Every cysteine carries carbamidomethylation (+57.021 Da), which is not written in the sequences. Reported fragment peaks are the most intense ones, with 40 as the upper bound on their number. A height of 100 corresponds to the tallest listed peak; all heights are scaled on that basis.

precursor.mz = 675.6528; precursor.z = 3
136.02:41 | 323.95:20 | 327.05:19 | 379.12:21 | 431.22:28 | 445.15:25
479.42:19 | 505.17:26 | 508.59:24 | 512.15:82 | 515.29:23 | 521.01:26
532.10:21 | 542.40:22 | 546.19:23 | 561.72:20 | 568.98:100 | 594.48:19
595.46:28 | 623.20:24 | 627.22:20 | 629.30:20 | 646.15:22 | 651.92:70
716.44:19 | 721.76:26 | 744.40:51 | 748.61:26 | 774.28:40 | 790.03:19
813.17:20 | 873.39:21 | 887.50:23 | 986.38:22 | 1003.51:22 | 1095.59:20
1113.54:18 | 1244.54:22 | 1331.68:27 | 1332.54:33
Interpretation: LTYCGVSNQDINNDKQR
Est. probability: 0.99
Could also be: n/a
Modified residues: only the fixed ones | Molecular formula: C82H133N27O31S | Mass error: -0.8 ppm | Cleavages seen: 9 of 16 | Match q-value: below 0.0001 | From protein: Ribonuclease T2 (Tery_3279, Q10ZD3) | Location: 190-206 | Organism: Trichodesmium erythraeum | Neutral mass: 2023.937 Da | Residues whose order the peaks leave open: L1-C4, N8-Q9, K15-R17
Matched peaks: b9++ 512.15; y13++ 744.40; imm. Y 136.02; y6 774.28; y3 431.22; b5 595.46; y11 1331.68; y10++ 623.20; y7 887.50; y4 546.19; y10 1244.54; y9-NH3 1113.54

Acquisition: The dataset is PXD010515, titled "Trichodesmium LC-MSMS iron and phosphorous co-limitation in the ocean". Sampled organism(s): Trichodesmium erythraeum IMS101. The proteins were cleaved with trypsin. Spectra from Orbitrap Fusion. Low-resolution MS/MS; allow 0.5 m/z on fragment masses.